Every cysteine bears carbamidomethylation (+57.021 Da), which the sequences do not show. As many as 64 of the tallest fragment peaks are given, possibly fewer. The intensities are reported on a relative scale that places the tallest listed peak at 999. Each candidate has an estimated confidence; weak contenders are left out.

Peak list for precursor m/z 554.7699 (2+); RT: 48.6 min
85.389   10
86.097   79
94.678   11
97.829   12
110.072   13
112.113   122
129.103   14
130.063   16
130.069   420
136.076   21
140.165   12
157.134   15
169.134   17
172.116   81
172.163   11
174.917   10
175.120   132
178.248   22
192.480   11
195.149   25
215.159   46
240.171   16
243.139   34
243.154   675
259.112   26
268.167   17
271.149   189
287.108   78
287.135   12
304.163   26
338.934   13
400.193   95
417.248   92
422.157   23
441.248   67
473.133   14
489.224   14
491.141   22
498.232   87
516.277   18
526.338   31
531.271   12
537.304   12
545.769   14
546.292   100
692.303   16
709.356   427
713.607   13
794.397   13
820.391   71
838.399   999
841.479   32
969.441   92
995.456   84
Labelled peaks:
y1 +R	175.120
y2 +E	304.163
y3 +L	417.248
y4 +E	546.292
y5 +Y	709.356
y6 +E	838.399
y7 +M	969.441
b2 +(+26)-IM	271.149
b3 +E	400.193
b5 +YE	692.303
y2-NH3	287.135
y6-H2O	820.391
a1	112.113
a2	243.154
precursor-H2O(2+)	545.769
int EYE	422.157
imm. L/I	86.097
imm. Y	136.076
Assignment: (+26)-IMEYELER
Match confidence: fair

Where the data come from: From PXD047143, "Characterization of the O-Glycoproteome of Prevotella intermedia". Sampled organism(s): Prevotella intermedia ATCC 25611 = DSM 20706. The digesting enzyme was trypsin. The measurements were made on Orbitrap Fusion Lumos.